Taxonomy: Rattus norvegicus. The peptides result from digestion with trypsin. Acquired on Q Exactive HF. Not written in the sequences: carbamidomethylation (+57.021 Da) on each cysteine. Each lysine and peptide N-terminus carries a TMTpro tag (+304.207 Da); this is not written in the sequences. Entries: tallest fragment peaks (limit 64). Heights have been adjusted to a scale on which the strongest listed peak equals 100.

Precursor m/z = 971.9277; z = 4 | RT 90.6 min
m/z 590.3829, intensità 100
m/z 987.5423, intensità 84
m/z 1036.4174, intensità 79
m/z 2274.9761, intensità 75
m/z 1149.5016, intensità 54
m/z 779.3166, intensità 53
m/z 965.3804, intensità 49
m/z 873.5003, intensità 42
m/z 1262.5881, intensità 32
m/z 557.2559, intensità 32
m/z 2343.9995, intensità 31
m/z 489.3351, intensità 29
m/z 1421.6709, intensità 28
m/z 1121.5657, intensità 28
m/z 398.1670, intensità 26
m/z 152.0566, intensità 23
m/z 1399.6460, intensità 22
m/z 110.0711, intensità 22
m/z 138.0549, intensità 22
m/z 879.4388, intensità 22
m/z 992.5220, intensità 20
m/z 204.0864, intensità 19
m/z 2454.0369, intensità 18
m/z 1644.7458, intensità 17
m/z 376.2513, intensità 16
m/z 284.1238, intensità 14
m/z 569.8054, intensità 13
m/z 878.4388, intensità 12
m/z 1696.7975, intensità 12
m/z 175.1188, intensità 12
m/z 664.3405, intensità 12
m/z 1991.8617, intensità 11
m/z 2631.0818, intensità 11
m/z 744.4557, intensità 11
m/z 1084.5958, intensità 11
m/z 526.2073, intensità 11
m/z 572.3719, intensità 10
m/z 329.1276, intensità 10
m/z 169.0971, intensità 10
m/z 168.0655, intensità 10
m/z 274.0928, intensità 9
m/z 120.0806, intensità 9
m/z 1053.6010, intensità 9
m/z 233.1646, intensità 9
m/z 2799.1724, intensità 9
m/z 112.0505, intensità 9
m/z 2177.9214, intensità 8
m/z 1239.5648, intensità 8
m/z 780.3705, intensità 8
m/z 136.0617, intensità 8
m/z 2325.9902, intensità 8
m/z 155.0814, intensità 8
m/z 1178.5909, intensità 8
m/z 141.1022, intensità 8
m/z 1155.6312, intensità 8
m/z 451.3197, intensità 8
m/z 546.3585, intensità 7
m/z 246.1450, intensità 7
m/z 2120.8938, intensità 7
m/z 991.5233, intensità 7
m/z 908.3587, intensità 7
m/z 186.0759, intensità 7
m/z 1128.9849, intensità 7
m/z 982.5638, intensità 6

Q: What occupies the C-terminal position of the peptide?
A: Arginine (R).

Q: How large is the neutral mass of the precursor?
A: (m/z − 1.00728) × 4 = 3883.682 Da.

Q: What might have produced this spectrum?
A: ALTPGENPACQS(ph)PGESMEGSTHLIAGEPSCMER
Match confidence: near certain

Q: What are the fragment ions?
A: y1 = 175.1188, y6 = 779.3166, y7 = 908.3587, y8 = 965.3804, y9 = 1036.4174, y10 = 1149.5016, y11 = 1262.5881, y12 = 1399.6460, y15 = 1644.7458, y18 = 1991.8617, y19 = 2120.8938, y20 = 2177.9214, y21 = 2274.9761, b1 = 376.2513, b2 = 489.3351, b3 = 590.3829, b5 = 744.4557, b6 = 873.5003, b7 = 987.5423, b8 = 1084.5958, b9 = 1155.6312, y21-18(2+) = 1128.9849, y22-98 = 2343.9995, b3-18 = 572.3719, internal PA-28 = 141.1022, internal PG = 155.0814, internal PA = 169.0971, internal PGE = 284.1238, internal PAC = 329.1276, internal PGEN = 398.1670, Imm-H = 110.0711